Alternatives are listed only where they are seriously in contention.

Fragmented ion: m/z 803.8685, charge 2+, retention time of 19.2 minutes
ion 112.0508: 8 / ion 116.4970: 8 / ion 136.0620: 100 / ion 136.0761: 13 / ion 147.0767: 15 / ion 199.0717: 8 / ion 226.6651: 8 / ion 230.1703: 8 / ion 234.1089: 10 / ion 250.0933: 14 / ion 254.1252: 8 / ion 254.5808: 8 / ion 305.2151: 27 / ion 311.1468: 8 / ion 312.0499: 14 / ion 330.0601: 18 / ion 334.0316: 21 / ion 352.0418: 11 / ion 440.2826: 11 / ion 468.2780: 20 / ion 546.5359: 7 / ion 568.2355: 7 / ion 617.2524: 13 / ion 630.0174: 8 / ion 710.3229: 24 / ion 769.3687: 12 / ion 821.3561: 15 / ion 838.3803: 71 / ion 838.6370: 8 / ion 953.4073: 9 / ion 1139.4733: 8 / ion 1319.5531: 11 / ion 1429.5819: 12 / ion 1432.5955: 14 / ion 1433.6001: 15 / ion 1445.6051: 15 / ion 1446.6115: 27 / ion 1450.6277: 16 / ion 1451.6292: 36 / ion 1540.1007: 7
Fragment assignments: {"147.0767": "y1 +Q", "234.1089": "y2 +S", "568.2355": "y6", "838.3803": "y8 +NR", "953.4073": "y9 +D", "1139.4733": "y11 +GE", "468.2780": "b1 +(tmtpro)-Y", "769.3687": "b4 +GED", "821.3561": "y8-NH3", "440.2826": "a1", "136.0761": "imm(Y)", "305.2151": "cleaved tag"}
Match: (tmtpro)-YGEDNRGYGGSQ
Certainty: confident, 99%
Molecular formula: C61[13C]7H100N18[15N]2O25
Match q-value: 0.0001
From protein: TATA-binding protein-associated factor 2N (TAF15, Q92804)
Position in protein: 170-181
Taxon: Homo sapiens
Neutral mass: 1605.722 Da
Order not fixed by the main ion series: G2-E3, N5-R6, G7-G10

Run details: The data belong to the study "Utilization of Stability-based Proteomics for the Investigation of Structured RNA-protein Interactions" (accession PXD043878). Source species: Homo sapiens. Sample conditions: strain: LNCaP; material: nuclear lysate. The digest was prepared with trypsin. The spectra come from Orbitrap Exploris 480, and fragmentation was by HCD.